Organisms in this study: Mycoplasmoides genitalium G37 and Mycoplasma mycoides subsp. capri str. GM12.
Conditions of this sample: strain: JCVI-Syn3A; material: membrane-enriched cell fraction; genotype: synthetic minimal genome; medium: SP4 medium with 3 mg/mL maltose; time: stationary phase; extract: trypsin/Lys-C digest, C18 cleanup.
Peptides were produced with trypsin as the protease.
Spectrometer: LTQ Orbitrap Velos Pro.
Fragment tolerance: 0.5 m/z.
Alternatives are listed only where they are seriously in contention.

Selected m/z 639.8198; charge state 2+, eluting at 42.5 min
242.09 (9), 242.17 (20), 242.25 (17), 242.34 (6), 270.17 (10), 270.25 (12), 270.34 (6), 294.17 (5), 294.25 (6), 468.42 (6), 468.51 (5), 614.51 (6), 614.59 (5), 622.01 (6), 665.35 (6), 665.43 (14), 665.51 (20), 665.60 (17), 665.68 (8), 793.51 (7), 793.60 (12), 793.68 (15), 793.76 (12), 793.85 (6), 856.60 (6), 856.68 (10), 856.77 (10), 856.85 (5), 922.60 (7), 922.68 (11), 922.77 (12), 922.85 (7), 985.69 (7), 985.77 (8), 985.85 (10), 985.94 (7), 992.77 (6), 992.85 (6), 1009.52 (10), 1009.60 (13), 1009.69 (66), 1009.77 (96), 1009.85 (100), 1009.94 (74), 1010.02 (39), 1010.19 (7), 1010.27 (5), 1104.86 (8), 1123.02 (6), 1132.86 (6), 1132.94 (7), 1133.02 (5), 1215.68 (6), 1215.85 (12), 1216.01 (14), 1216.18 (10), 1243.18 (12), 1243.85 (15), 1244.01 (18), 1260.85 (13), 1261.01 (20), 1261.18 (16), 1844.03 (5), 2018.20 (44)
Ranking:
#1 (cam)-VLSEQGNAEFK, 0.40
#2 something else, 0.60
Observed mass: 1277.625 Da
Assignments:
242.09 9 ?
242.17 20 ?
242.25 17 a2
242.34 6 ?
270.17 10 ?
270.25 12 b2
270.34 6 ?
294.17 5 ?
294.25 6 y2
468.42 6 b4-H2O
468.51 5 ?
614.51 6 b5
614.59 5 ?
622.01 6 ?
665.35 6 ?
665.43 14 ?
665.51 20 y6
665.60 17 ?
665.68 8 ?
793.51 7 ?
793.60 12 ?
793.68 15 y7
793.76 12 ?
793.85 6 ?
856.60 6 ?
856.68 10 b8
856.77 10 ?
856.85 5 ?
922.60 7 ?
922.68 11 ?
922.77 12 y8
922.85 7 ?
985.69 7 ?
985.77 8 ?
985.85 10 b9
985.94 7 ?
992.77 6 ?
992.85 6 y9-NH3
1009.52 10 ?
1009.60 13 ?
1009.69 66 ?
1009.77 96 ?
1009.85 100 y9
1009.94 74 ?
1010.02 39 ?
1010.19 7 ?
1010.27 5 ?
1104.86 8 ?
1123.02 6 y10
1132.86 6 ?
1132.94 7 b10
1133.02 5 ?
1215.68 6 ?
1215.85 12 ?
1216.01 14 ?
1216.18 10 ?
1243.18 12 ?
1243.85 15 ?
1244.01 18 ?
1260.85 13 ?
1261.01 20 ?
1261.18 16 ?
1844.03 5 ?
2018.20 44 ?